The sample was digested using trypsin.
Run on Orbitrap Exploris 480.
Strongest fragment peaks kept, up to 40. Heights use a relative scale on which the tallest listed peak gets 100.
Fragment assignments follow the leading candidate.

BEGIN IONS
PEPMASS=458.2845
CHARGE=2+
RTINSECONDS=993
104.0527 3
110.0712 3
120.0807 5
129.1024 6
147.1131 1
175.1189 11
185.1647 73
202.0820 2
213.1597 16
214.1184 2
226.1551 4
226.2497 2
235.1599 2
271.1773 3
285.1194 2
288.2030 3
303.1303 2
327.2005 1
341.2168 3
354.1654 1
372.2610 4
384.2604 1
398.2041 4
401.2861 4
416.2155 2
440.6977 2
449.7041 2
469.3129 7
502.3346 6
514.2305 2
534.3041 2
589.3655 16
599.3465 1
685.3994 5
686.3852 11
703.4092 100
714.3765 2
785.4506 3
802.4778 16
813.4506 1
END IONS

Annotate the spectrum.
mz,ion
175.1189,y1
288.2030,y2
401.2861,y3
502.3346,y4
589.3655,y5
703.4092,y6
802.4778,y7
213.1597,b2
327.2005,b3
271.1773,y2-NH3
384.2604,y3-NH3
685.3994,y6-H2O
686.3852,y6-NH3
785.4506,y7-NH3
185.1647,a2
202.0820,NS internal
214.1184,VN internal
285.1194,NST-H2O internal
303.1303,NST internal
416.2155,NSTL internal

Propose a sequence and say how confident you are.
LVNSTLIR [0.99]